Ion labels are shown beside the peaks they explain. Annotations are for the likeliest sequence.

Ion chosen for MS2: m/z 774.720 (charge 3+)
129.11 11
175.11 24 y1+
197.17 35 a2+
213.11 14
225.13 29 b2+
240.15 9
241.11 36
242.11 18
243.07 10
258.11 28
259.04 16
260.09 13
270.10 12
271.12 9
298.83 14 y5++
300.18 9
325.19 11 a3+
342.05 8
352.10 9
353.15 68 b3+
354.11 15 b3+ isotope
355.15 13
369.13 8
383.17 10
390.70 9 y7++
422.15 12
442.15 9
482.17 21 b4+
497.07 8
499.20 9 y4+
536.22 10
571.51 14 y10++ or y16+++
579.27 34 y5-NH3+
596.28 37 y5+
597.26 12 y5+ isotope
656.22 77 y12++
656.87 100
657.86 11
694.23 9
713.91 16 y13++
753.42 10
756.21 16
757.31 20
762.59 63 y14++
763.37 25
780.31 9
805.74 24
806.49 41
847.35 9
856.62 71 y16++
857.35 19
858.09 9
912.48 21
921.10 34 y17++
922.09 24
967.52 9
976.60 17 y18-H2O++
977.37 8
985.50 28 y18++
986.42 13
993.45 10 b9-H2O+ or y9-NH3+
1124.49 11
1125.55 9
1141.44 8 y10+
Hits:
- [Ammonia-loss]-QLQEETSPDGIMTEALPPARR (firm)
PTMs: ammonia loss on the N-terminus | Theoretical neutral mass: 2321.1322 Da | Intensity explained: 49% | Backbone bonds with an ion: 12 of 20 | Protein match: NADH dehydrogenase [ubiquinone] 1 beta subcomplex subunit 9 (Ndufb9, Q9CQJ8) | Location: 139-159 | Neutral mass: 2321.138 Da | Residues whose order the peaks leave open: Q1-L2, T6-S7, G10-I11, M12-E14, A15-L16, P18-R20

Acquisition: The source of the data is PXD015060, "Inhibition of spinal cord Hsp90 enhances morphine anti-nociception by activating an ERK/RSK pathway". The sample originates from Mus musculus. Sample conditions: material: spinal cord lysate; extract: SDS-PAGE gel slice, in-gel trypsin digest. The measurements were made on Orbitrap Fusion Lumos. Low-resolution MS/MS; allow 0.5 m/z on fragment masses.